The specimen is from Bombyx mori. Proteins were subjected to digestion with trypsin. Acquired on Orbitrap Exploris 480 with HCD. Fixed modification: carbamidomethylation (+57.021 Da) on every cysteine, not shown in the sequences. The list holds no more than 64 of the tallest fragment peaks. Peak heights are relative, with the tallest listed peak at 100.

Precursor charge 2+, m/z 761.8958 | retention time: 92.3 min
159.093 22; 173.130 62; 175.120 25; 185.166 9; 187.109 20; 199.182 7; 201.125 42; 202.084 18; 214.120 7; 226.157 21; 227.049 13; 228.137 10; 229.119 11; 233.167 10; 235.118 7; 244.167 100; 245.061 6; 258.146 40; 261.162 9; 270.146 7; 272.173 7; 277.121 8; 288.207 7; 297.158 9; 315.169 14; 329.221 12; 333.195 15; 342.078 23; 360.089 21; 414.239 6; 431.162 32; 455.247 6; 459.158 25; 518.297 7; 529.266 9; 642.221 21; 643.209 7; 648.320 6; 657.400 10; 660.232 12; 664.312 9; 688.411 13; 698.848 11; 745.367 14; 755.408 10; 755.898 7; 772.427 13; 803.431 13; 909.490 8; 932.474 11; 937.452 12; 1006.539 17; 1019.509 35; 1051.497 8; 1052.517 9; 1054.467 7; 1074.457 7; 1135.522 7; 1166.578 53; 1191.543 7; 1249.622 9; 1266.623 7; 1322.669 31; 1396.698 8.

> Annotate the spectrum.
175.120	y1
288.207	y2
518.297	y4
688.411	y6
803.431	y7
932.474	y8
1019.509	y9
1166.578	y10
1322.669	y12
201.125	b2
258.146	b3
173.130	a2

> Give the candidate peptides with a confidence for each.
TVGVFSEDAVTELR (prob. 0.99)

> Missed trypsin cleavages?
Missed sites: 0.

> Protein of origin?
Apoptosis-inducing factor 1, mitochondrial (A0A8R2R495), residues 529 to 542; it is shared, with other genes numbering 1.